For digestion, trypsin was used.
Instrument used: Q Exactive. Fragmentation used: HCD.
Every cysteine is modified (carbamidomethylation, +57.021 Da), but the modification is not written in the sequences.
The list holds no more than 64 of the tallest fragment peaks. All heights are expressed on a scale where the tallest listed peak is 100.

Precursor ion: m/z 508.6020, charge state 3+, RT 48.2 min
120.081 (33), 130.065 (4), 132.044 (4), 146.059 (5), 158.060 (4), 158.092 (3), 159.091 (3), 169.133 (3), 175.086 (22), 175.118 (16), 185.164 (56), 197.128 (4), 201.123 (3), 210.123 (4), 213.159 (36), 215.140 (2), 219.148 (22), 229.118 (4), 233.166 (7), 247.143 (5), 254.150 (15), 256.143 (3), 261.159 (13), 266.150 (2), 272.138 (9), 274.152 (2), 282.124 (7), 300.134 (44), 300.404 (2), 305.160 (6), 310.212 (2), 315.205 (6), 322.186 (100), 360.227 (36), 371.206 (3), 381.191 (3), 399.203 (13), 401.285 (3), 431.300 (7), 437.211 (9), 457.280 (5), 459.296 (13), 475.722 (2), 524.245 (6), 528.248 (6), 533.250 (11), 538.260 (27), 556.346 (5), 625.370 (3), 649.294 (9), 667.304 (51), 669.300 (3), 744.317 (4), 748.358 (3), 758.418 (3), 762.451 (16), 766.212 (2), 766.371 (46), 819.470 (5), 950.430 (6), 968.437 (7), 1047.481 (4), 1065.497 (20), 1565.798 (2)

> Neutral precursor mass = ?
The neutral mass is 1522.784 Da, from (m/z − 1.00728) × 3.

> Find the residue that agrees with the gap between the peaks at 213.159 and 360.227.
The match is phenylalanine (F): gap 147.068, residue mass 147.068.

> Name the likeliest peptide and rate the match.
VLFVPW[+15.9949]VETDFR
Posterior probability: 90%

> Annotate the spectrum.
y1+ +R (175.12) | y2+ +F (322.19) | y3+ +D (437.21) | y4+ +T (538.26) | y5+ +E (667.30) | y6+ +V (766.37) | y7+ +W[+15.9949] (968.44) | y8+ +P (1065.50) | y8++ (533.25) | b2+ +VL (213.16) | b3+ +F (360.23) | b4+ +V (459.30) | b5+ +P (556.35) | b6+ +W[+15.9949] (758.42) | y1-NH3+ (158.09) | y2-NH3+ (305.16) | y5-H2O+ (649.29) | y6-H2O+ (748.36) | y7-H2O+ (950.43) | y7-H2O++ (475.72) | y8-H2O+ (1047.48) | y8-H2O++ (524.25) | a2+ (185.16) | a4+ (431.30) | int VP-CO (169.13) | int VP (197.13) | int VE-CO (201.12) | int FV-CO (219.15) | int VE (229.12) | int LF-CO (233.17) | int FV (247.14) | int LF (261.16) | int PW[+15.9949]-CO (272.14) | int PW[+15.9949] (300.13) | int VPW[+15.9949] (399.20) | int LFVP (457.28) | int PW[+15.9949]VETD (744.32) | Imm-F (120.08) | Imm-W (159.09)

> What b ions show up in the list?
b2, b3, b4, b5 and b6.

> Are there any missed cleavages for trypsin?
No, none.

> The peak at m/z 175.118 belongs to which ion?
m/z: 175.118 | Ion: y1+ | Description: the last residue (R), charge 1+

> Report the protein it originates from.
Cytochrome b6-f complex iron-sulfur subunit, chloroplastic (petC, Q9ZR03), residues 210 to 221 (other genes whose proteins hold it: 1).